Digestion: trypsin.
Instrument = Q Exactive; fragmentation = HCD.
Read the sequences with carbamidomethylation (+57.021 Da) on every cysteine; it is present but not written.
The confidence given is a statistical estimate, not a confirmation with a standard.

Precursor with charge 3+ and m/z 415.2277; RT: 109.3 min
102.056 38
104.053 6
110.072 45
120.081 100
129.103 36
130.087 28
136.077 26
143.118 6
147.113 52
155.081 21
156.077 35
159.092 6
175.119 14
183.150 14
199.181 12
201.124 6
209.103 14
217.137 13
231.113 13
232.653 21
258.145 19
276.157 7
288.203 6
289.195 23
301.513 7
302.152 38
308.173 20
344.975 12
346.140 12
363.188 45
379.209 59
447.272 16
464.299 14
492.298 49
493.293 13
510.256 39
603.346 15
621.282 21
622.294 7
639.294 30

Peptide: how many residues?
Length: 11 residues.

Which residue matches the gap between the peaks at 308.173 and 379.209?
Taking the difference yields 71.036, in agreement with alanine (A), residue mass 71.037.

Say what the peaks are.
102.056 imm(E), 110.072 imm(H), 120.081 imm(F), 129.103 y1-H2O, 130.087 y1-NH3, 143.118 a2, 147.113 y1, 209.103 int HA, 258.145 y2-H2O, 276.157 y2, 308.173 b3, 363.188 y3, 379.209 b4, 464.299 a5, 492.298 b5, 510.256 y4, 621.282 y5-H2O, 639.294 y5

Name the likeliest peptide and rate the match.
1) GIHALIEFSEK: 99%

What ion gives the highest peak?
For m/z 120.081, the assignment is imm(F): the immonium ion of phenylalanine.

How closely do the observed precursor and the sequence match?
The computed m/z is 415.2276; the error is therefore +0.3 ppm.

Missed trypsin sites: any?
No, none.